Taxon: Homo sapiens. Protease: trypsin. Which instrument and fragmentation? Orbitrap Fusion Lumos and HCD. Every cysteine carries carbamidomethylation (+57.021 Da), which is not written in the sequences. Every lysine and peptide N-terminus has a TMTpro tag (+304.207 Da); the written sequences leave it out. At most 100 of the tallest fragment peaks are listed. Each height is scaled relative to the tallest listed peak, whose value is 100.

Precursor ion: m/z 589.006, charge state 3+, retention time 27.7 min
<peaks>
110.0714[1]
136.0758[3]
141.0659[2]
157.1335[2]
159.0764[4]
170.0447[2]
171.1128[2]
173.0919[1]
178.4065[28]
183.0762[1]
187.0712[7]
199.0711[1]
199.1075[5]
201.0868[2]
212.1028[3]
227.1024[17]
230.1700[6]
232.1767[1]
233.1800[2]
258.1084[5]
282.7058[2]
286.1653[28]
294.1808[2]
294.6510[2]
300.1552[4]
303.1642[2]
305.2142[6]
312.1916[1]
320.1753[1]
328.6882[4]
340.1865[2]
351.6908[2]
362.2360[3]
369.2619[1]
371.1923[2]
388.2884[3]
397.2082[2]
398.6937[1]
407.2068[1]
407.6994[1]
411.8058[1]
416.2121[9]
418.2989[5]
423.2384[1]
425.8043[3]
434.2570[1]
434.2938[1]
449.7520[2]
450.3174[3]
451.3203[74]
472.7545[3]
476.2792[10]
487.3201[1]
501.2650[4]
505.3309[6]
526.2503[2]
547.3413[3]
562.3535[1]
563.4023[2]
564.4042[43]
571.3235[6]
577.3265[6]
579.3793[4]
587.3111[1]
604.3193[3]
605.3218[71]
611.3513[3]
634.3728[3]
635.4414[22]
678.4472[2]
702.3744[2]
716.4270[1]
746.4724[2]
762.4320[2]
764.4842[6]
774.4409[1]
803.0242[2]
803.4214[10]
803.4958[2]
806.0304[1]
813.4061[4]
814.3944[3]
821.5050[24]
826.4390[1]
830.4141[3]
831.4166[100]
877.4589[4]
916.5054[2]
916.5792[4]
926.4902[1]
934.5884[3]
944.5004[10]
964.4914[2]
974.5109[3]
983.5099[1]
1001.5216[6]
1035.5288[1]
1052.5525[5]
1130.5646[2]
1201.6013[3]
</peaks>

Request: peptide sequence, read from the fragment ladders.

The precursor appears at m/z 589.006 with charge 3+; its neutral mass is 1763.996 Da.

y series from the C-terminal end, starting value H2O + H+ (19.018):
y1 451.3203: +432.3025 = K(+304.21)
y2 564.4042: +113.0839 = L/I
y3 635.4414: +71.0372 = A
y4 764.4842: +129.0428 = E
y5 821.5050: +57.0208 = G
y6 934.5884: +113.0834 = L/I
From the last y ion up to MH+: 830.42 = a stretch that the mass alone does not identify

b series, read from the N-terminus, beginning at a proton (1.007):
b1 362.2360: +361.2287 = G with the terminal +304.21
b2 476.2792: +114.0432 = N
b3 605.3218: +129.0426 = E
b4 702.3744: +97.0526 = P
b5 831.4166: +129.0422 = E
b6 944.5004: +113.0838 = L/I
b7 1001.5216: +57.0212 = G
b8 1130.5646: +129.0430 = E
b9 1201.6013: +71.0367 = A
From the last b ion up to MH+ less water: 545.39 = tentatively K(+304.21) + L/I, order unknown

Assigned peptide GNEPEIGEALK, theoretical mass 1763.991 Da. The steps do not tell L from I, so the letters chosen there are not shown by the ladders.

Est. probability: 0.99
Marked peaks:
int GE-CO: 159.0764
int IG: 171.1128
int EA-CO: 173.0919
int EA-H2O: 183.0762
int GE: 187.0712
int EP-CO: 199.1075
int EA: 201.0868
int EP: 227.1024
int GEA: 258.1084
y2^2: 282.7058
int EIG: 300.1552
cleaved tag: 305.2142
int PEI: 340.1865
b1: 362.2360
int IGEA: 371.1923
int PEIG: 397.2082
y1-NH3: 434.2938
y1: 451.3203
b2: 476.2792
int PEIGE: 526.2503
y2: 564.4042
a3: 577.3265
b3-H2O: 587.3111
b3: 605.3218
y3: 635.4414
b4: 702.3744
y4-H2O: 746.4724
y4: 764.4842
a5: 803.4214
y5-H2O: 803.4958
b5-H2O: 813.4061
b5-NH3: 814.3944
y5: 821.5050
b5: 831.4166
a6: 916.5054
y6-H2O: 916.5792
b6-H2O: 926.4902
y6: 934.5884
b6: 944.5004
b7-H2O: 983.5099
b7: 1001.5216
b8: 1130.5646
b9: 1201.6013